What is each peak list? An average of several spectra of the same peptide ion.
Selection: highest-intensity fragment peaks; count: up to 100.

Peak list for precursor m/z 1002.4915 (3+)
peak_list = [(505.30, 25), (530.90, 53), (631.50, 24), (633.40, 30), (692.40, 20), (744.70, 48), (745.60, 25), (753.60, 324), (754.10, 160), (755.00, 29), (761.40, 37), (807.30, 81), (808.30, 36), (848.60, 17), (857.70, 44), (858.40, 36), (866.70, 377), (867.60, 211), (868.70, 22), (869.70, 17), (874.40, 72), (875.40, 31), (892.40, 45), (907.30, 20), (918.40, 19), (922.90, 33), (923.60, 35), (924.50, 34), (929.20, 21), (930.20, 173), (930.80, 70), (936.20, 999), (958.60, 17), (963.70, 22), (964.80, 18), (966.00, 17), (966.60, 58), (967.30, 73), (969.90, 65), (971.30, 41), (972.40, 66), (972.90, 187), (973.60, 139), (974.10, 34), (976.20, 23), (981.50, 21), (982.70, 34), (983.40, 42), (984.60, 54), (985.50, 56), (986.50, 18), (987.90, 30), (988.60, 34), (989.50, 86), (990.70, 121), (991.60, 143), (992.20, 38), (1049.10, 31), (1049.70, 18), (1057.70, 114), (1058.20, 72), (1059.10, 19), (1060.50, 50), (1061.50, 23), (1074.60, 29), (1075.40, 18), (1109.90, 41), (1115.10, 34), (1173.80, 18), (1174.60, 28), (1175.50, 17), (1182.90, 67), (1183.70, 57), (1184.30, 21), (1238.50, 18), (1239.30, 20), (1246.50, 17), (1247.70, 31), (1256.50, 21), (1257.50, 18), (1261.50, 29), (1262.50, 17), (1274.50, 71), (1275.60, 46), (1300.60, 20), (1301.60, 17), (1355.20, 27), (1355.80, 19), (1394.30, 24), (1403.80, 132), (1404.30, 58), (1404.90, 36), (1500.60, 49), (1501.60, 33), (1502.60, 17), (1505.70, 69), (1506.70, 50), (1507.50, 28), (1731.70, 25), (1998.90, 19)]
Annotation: 505.30 = y4; 633.40 = y5 +K; 1060.50 = y9; 1174.60 = y10 +N; 1261.50 = y11 +S; 1505.70 = y13 +PF; 753.60 = y13++; 1731.70 = y15 +PE; 866.70 = y15++; 922.90 = y16++ +L; 1998.90 = y18 +GP; 936.20 = y25+++; 892.40 = b8; 1274.50 = b12; 1500.60 = b14 +PE; 973.60 = b18++; 985.50 = y8-H2O; 989.50 = b9-H2O; 1256.50 = b12-H2O; 930.20 = y25-NH3+++ or y25-H2O+++; 1057.70 = y19++ or b20-H2O++; 986.50 = y8-H2O M+1; 1061.50 = y9 M+1; 1175.50 = y10 M+1; 1257.50 = b12-H2O M+1; 1262.50 = y11 M+1; 1275.60 = b12 M+1; 1501.60 = b14 M+1; 1506.70 = y13 M+1
Assignment: VTPSQEHLDGPLPEPFSNGEIQKENSR
Certainty: 0.99
Formula: C129H201N37O46
From protein: Na(+)/H(+) exchange regulatory cofactor NHE-RF1 (Nherf1, Q9JJ19)
Taxon: Rattus norvegicus
Order not fixed by the main ion series: V1-T2, P3-L8, G10-P11, P13-E14, P15-F16, G19-Q22, E24-R27

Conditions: The origin of the sample is Rattus norvegicus. Peptides were fragmented with CID. Fragment m/z values are accurate only to about 0.5.